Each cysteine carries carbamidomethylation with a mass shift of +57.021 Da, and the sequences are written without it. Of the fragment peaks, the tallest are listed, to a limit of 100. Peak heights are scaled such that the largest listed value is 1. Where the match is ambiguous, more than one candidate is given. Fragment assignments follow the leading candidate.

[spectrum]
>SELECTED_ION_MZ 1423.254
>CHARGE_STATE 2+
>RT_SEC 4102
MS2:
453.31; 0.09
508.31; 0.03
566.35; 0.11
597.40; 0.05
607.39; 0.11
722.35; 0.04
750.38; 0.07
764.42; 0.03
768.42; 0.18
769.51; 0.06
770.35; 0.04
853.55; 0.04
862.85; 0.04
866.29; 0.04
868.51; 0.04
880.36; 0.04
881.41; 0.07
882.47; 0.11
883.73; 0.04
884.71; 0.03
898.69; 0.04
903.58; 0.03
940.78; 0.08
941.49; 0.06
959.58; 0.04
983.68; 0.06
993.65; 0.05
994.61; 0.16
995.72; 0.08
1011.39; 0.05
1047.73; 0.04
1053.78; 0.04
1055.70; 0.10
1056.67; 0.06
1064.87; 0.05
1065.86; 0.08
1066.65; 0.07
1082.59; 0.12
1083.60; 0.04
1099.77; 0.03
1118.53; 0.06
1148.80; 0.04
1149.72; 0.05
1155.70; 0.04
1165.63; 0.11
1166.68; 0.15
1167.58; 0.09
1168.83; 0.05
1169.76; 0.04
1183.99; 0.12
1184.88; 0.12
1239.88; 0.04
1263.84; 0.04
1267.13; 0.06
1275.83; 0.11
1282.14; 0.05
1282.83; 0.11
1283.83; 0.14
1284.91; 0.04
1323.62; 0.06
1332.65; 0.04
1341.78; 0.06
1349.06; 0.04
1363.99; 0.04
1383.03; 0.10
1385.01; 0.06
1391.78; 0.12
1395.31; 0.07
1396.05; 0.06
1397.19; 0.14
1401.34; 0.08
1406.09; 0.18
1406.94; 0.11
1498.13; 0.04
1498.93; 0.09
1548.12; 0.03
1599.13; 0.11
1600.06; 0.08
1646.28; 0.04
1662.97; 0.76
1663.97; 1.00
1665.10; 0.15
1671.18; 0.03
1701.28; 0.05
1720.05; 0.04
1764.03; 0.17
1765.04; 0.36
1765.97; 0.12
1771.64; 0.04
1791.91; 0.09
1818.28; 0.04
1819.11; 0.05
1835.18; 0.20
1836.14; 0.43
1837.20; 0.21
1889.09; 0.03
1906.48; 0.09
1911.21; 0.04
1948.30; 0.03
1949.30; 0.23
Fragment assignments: 508.31 y4, 607.39 y5, 722.35 y6, 940.78 y8, 1055.70 y9, 1168.83 y10, 1282.83 y11, 1662.97 y15, 1764.03 y16, 882.47 y16²⁺, 1835.18 y17, 1948.30 y18, 898.69 b9, 1082.59 b11, 1183.99 b12, 453.31 b5-NH3, 566.35 b6-NH3, 768.42 b8-NH3, 993.65 b10-H2O, 994.61 b10-NH3, 1064.87 b11-H2O, 1065.86 b11-NH3, 1165.63 b12-H2O, 1166.68 b12-NH3, 1263.84 b13-NH3, 1889.09 b19-NH3, 983.68 a10, 1155.70 a12, 769.51 b8-NH3 isotope, 995.72 b10-NH3 isotope, 1056.67 y9 isotope, 1083.60 b11 isotope, 1167.58 b12-NH3 isotope, 1169.76 y10 isotope
Rank 1: QGVQGISDLIATPGLINLDFADVKTIM[Oxidation] (99%)
PTMs: oxidation on M27
Theoretical neutral mass: 2844.4943 Da
Share of listed intensity explained: 37%
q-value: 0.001
Taxon: Bacillus subtilis
Specificity: one end was not made by the enzyme

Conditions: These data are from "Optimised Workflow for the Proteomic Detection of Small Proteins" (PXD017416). The sample comes from Bacillus subtilis subsp. subtilis str. 168. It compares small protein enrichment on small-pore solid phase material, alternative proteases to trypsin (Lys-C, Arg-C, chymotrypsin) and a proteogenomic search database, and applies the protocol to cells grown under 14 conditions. The sample: strain: 168 trp+; material: cells (intracellular proteins); extract: Arg-C digest; method: LTQ Orbitrap Elite, CID. The proteins had been digested by trypsin. MS2 fragmentation method: CID. Fragment tolerance: 0.5 m/z.